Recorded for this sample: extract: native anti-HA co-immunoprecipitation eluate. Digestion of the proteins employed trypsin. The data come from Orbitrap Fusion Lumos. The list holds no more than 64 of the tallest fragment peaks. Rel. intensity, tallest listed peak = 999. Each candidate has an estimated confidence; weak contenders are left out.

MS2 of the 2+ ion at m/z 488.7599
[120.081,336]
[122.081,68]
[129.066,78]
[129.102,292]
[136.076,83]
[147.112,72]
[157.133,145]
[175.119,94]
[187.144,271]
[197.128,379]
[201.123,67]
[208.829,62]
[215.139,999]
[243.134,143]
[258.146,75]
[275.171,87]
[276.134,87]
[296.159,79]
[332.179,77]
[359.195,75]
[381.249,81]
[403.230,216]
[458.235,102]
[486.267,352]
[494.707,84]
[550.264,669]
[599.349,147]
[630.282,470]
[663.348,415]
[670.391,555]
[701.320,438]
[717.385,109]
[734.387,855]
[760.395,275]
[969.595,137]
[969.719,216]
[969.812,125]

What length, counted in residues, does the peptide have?
9 residues in total.

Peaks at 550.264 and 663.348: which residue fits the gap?
The match is leucine or isoleucine (L/I): gap 113.084, residue mass 113.084.

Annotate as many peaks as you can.
| m/z | ion |
|---|---|
| 147.112 | y1 |
| 275.171 | y2 |
| 403.230 | y4 |
| 550.264 | y5 |
| 663.348 | y6 |
| 332.179 | y6^2+ |
| 734.387 | y7 |
| 243.134 | b2 |
| 129.102 | y1-18 |
| 258.146 | y2-17 |
| 486.267 | y5-64 |
| 599.349 | y6-64 |
| 670.391 | y7-64 |
| 296.159 | b3-18 |
| 215.139 | a2 |
| 129.066 | int GA |

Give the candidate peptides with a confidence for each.
1) EIAIM(+15.99)GAQK | very high, 99%

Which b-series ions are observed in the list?
b2.

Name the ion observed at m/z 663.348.
You are looking at y6 at m/z 663.348, which corresponds to the last 6 residues (IMGAQK), charge 1+.

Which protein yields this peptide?
Ornithine cyclodeaminase (SS50377_16486, V6LJ87), residues 304 to 312.

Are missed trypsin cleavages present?
Zero.